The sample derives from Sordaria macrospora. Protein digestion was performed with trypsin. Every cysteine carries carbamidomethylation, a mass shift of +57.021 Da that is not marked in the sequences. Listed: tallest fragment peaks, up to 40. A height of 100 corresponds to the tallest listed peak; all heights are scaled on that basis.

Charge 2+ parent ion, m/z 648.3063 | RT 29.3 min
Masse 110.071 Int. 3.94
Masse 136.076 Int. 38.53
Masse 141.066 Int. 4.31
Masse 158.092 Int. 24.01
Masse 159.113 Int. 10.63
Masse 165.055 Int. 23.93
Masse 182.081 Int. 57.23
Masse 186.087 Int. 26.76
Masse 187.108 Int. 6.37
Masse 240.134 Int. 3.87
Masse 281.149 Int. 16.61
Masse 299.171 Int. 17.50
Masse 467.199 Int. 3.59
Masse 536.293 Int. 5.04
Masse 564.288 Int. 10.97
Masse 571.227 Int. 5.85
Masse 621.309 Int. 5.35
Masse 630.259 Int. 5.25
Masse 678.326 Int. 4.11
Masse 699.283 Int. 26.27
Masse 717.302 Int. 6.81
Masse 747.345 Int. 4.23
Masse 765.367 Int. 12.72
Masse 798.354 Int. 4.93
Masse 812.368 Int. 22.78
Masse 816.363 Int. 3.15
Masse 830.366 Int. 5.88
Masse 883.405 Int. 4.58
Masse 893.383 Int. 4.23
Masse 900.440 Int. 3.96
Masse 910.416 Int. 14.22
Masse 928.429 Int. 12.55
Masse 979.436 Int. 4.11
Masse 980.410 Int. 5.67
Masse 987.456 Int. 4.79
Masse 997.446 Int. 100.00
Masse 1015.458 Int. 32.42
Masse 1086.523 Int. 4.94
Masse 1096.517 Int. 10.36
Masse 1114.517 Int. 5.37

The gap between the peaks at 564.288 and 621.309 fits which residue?
It works out to 57.021, which fits glycine (G) (residue mass 57.021).

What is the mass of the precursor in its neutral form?
1294.598 Da, which is the difference m/z − 1.00728 multiplied by 2.

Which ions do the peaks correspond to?
110.071 [immonium H] | 136.076 [immonium Y] | 158.092 [a2] | 159.113 [internal-SV-28] | 182.081 [y1] | 186.087 [b2] | 187.108 [internal-SV] | 281.149 [y2] | 299.171 [b3] | 536.293 [a6] | 564.288 [b6] | 621.309 [b7] | 678.326 [b8] | 747.345 [b9-18] | 765.367 [b9] | 910.416 [b10-18] | 928.429 [b10] | 997.446 [y10] | 1015.458 [b11] | 1096.517 [b12-18] | 1114.517 [b12]

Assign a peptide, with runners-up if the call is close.
NAIGAHGGSYSVY
Certainty: 99%
Not ruled out: none in contention

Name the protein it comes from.
GTP cyclohydrolase II (SMACR_07018, A0A8S8ZCW7), residues 138 to 150.

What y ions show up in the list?
y1, y2 and y10.

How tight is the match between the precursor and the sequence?
With a calculated m/z of 648.3044, the error comes to +3.0 ppm.